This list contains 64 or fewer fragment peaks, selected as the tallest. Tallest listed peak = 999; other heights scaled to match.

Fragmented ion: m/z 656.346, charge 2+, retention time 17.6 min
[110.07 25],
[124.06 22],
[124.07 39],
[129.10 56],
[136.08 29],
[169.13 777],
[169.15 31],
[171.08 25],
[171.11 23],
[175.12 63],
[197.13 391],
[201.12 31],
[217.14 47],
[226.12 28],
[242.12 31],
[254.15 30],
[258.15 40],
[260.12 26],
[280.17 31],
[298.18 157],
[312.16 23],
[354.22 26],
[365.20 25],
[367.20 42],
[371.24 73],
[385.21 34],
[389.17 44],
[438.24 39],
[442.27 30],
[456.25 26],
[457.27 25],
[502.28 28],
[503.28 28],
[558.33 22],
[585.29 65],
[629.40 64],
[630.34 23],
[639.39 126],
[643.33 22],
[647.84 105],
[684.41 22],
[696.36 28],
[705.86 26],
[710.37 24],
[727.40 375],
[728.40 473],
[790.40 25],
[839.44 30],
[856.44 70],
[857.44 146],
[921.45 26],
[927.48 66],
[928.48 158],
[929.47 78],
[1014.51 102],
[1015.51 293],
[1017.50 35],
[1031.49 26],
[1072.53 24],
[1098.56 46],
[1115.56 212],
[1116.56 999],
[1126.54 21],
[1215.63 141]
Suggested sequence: KETPMGPPLADR, fairly high
PTMs: none | Chemical formula: C56H94N16O18S | Share of listed intensity explained: 6% | Protein: Methylene-fatty-acyl-phospholipid synthase/demethylmenaquinone methyltransferase (DEACI_2567, A0A8S0XC23)
Fragment ions:
y1 175.12
b2 258.15
b4-H2O 438.24
b4 456.25
p-NH3++ 647.84
y8 856.44

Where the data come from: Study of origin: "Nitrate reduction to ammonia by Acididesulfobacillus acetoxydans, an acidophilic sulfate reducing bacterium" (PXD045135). The specimen is from Acididesulfobacillus acetoxydans. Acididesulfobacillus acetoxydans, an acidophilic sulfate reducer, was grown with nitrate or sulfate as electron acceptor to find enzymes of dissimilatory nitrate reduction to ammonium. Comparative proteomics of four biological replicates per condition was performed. The sample: strain: DSM 29876; material: cells; medium: anoxic basal medium with glycerol and yeast extract; time: mid-exponential phase; treatment: sulfate as electron acceptor (20 mM sulfate). Peptides were generated by digestion with trypsin. Spectra were recorded on Orbitrap Exploris 480 using HCD fragmentation.